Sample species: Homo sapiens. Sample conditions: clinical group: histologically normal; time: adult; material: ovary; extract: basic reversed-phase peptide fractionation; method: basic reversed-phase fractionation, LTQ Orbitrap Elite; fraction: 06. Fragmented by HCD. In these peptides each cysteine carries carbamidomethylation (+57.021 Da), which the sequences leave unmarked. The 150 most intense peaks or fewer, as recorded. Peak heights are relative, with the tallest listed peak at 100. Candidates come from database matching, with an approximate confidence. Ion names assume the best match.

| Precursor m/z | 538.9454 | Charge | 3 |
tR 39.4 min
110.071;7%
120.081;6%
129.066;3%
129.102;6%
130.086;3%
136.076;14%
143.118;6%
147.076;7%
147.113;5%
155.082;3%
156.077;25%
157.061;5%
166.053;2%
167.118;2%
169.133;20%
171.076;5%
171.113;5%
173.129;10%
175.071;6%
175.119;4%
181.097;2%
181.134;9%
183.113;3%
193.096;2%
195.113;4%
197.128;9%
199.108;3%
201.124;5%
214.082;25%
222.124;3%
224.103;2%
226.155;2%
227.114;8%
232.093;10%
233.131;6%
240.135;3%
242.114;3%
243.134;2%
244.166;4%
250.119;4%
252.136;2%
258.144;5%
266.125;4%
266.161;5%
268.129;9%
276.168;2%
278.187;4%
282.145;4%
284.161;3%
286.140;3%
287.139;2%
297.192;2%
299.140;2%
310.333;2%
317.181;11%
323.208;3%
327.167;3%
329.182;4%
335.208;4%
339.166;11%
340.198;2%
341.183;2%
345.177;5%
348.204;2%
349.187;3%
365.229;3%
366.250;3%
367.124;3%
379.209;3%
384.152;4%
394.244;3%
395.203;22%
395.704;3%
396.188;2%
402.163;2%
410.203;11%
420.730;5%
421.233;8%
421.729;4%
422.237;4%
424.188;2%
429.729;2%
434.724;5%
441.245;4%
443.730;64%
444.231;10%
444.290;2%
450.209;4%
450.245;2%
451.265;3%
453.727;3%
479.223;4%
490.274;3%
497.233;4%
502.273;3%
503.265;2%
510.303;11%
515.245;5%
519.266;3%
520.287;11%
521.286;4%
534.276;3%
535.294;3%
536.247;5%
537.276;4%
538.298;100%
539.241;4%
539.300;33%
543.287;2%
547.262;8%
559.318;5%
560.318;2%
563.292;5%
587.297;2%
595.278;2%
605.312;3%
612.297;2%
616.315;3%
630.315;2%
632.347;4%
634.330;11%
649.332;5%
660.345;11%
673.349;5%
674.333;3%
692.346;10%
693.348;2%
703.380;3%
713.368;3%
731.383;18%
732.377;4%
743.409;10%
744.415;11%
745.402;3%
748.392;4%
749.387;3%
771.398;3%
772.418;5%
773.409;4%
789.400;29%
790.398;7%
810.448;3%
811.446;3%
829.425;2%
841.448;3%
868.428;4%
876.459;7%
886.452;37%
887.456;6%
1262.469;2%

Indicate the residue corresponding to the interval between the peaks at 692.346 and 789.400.
The difference is 97.054, which corresponds to proline (P), residue mass 97.053.

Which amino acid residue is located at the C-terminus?
H = histidine.

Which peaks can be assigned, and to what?
156.077 -> y1, 227.114 -> y2, 340.198 -> y3, 534.276 -> y5, 605.312 -> y6, 692.346 -> y7, 789.400 -> y8, 395.203 -> y8^2+, 886.452 -> y9, 443.730 -> y9^2+, 175.071 -> b2, 232.093 -> b3, 345.177 -> b4, 630.315 -> b7, 674.333 -> y7-H2O, 434.724 -> y9-H2O^2+, 157.061 -> b2-H2O, 214.082 -> b3-H2O, 327.167 -> b4-H2O, 515.245 -> b6-H2O, 612.297 -> b7-H2O, 147.076 -> a2, 317.181 -> a4, 129.066 -> AG internal, 143.118 -> GL-CO internal, 167.118 -> PP-CO internal, 169.133 -> PV-CO internal, 171.113 -> GL internal, 173.129 -> LS-CO internal, 181.097 -> TP-H2O internal, 183.113 -> LS-H2O internal, 195.113 -> PP internal, 197.128 -> PV internal, 199.108 -> TP internal, 201.124 -> LS internal, 240.135 -> SGL-H2O internal, 258.144 -> SGL internal, 266.125 -> AGH internal, 268.129 -> STP-H2O internal, 282.145 -> PPS internal, 286.140 -> STP internal, 379.209 -> AGHL internal, 410.203 -> PPSAG internal, 450.209 -> PSAGH internal, 547.262 -> PPSAGH internal, 563.292 -> PSAGHL internal, 110.071 -> Imm-H, 395.704 -> y8^2+ M+1, 444.231 -> y9^2+ M+1, 693.348 -> y7 M+1, 790.398 -> y8 M+1, 887.456 -> y9 M+1

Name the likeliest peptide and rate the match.
SSGLSTPVPPSAGHLAH, 99%

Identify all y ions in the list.
y1, y2, y3, y5, y6, y7, y8 and y9.